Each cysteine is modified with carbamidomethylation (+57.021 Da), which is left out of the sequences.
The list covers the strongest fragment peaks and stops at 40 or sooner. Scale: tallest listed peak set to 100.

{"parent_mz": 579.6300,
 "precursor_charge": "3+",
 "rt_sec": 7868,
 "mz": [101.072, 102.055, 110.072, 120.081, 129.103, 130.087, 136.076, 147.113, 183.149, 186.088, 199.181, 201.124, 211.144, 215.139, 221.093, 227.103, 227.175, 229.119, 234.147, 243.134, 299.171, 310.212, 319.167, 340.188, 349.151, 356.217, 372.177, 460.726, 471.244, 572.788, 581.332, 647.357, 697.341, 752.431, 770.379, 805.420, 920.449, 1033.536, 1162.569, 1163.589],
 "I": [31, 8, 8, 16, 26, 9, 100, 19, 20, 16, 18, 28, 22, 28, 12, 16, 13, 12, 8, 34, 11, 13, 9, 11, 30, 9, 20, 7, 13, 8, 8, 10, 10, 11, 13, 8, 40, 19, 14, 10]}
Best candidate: YGQLIEIN[Deamidated]SHSLFSK
Match probability: 90%
Mods: deamidation on N8 | Elemental formula: C79H121N19O25 | Calculated mass: 1735.8781 Da | Mass error: -5.7 ppm | Matched intensity: 77% | Protein match: Pachytene checkpoint protein 2 homolog (TRIP13, Q15645) | Species: Homo sapiens | Neutral mass: 1735.868 Da | Residues the ladder does not order: Y1-G2, S9-H10, S11-F13
Matched peaks: y1 147.11, y2 234.15, y5 581.33, y7 805.42, y8 920.45, y8++ 460.73, y9 1033.54, y10 1162.57, b2 221.09, b3 349.15, y1-H2O 129.10, y1-NH3 130.09, y10-H2O++ 572.79, int(GQ) 186.09, int(LI-CO) 199.18, int(SL) 201.12, int(IE-CO) 215.14, int(LI) 227.18, int(IN[Deamidated]) 229.12, int(IE) 243.13, int(GQL) 299.17, int(LIE) 356.22, int(IEIN[Deamidated]) 471.24, imm Q 101.07, imm E 102.06, imm H 110.07, imm F 120.08, imm Y 136.08

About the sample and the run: The material is from Homo sapiens. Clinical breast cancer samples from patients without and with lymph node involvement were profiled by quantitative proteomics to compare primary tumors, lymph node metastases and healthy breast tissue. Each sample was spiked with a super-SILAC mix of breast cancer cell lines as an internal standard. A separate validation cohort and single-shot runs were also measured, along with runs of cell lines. For digestion, trypsin was used. The fragments were produced by HCD.